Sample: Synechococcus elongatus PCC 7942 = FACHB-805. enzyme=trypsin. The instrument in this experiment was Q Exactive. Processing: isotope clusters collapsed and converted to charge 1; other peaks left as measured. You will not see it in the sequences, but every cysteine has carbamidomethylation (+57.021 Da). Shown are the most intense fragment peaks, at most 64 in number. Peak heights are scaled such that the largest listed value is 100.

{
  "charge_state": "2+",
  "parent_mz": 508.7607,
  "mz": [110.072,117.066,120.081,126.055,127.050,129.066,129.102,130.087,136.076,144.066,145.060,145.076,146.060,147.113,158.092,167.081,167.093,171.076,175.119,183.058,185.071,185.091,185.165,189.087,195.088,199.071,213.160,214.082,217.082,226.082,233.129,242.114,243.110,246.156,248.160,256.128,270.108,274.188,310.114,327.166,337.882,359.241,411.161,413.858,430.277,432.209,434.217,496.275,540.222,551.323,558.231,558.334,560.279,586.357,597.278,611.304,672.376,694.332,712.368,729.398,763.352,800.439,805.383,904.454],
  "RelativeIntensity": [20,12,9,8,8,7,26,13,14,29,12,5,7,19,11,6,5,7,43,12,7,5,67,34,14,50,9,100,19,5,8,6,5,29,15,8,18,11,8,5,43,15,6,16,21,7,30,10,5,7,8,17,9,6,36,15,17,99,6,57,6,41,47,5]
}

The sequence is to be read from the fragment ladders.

Since the precursor at m/z 508.7607 has charge 2+, its neutral mass is 1015.507 Da.

The y ions, taken from the C-terminus, build up from water plus a proton (19.018):
y1 175.119: +156.101 = R
y2 246.156: +71.037 = A
y3 359.241: +113.085 = L/I
y4 430.277: +71.036 = A
y5 558.334: +128.057 = Q
y6 672.376: +114.042 = N
y7 729.398: +57.022 = G
y8 800.439: +71.041 = A
Step from the final y ion to the whole peptide (MH+): 216.08 = a gap consistent with D + T, or E + S

Partial sequence: [216.08]AGNQALAR. Read L as L or I.

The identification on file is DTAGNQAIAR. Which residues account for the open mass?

216.08 = DT (calculated 216.075)
Total: 1015.505 Da calculated, 1015.507 Da from the precursor.

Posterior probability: 99%
Fragment annotation: {"y1-NH3": 158.092, "y1": 175.119, "a2": 189.087, "b2-H2O": 199.071, "b2": 217.082, "internal AGN": 243.110, "y2": 246.156, "b3-H2O": 270.108, "y3": 359.241, "y4": 430.277, "y5": 558.334, "y6": 672.376, "y7-NH3": 712.368, "y7": 729.398, "y8": 800.439}